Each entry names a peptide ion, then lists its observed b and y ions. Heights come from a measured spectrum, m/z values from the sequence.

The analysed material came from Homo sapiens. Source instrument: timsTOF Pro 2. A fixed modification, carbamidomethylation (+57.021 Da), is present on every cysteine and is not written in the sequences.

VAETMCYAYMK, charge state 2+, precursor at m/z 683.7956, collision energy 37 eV
1) (441.217,63) (y3)
2) (512.254,86) (y4)
3) (675.317,89) (y5)
4) (835.348,24) (y6)
5) (966.388,39) (y7)
6) (1067.436,25) (y8)
7) (1196.479,67) (y9)
8) (1267.516,100) (y10)

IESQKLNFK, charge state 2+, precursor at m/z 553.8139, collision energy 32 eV
1) (243.134,38) (b2)
2) (294.181,17) (y2)
3) (330.166,24) (b3)
4) (408.224,52) (y3)
5) (458.225,35) (b4)
6) (521.308,5) (y4)
7) (586.320,38) (b5)
8) (649.403,43) (y5)
9) (699.404,27) (b6)
10) (777.462,24) (y6)
11) (813.446,20) (b7)
12) (864.494,100) (y7)
13) (960.515,27) (b8)
14) (993.536,49) (y8)

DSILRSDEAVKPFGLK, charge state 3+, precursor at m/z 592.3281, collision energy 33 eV
1) (260.197,20) (y2)
2) (317.218,35) (y3)
3) (345.221,43) (y6^2)
4) (394.201,61) (b7^2)
5) (458.722,49) (b8^2)
6) (464.287,39) (y4)
7) (494.241,47) (b9^2)
8) (494.795,54) (y9^2)
9) (552.308,54) (y10^2)
10) (561.340,100) (y5)
11) (585.336,27) (b5)
12) (595.824,39) (y11^2)
13) (607.822,33) (b11^2)
14) (656.349,46) (b12^2)
15) (672.367,29) (b6)
16) (673.875,28) (y12^2)
17) (689.434,18) (y6)
18) (730.417,26) (y13^2)
19) (758.394,5) (b14^2)
20) (786.959,54) (y14^2)
21) (787.394,35) (b7)
22) (788.503,25) (y7)
23) (814.936,27) (b15^2)
24) (830.475,94) (y15^2)
25) (859.540,37) (y8)
26) (916.437,29) (b8)
27) (987.474,36) (b9)
28) (988.583,39) (y9)
29) (1086.543,41) (b10)
30) (1190.642,16) (y11)
31) (1214.638,12) (b11)

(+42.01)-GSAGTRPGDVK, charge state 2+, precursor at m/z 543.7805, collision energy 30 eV
1) (315.130,10) (b4)
2) (671.383,73) (y6)
3) (829.453,69) (y8)
4) (900.490,87) (y9)
5) (940.448,100) (b10)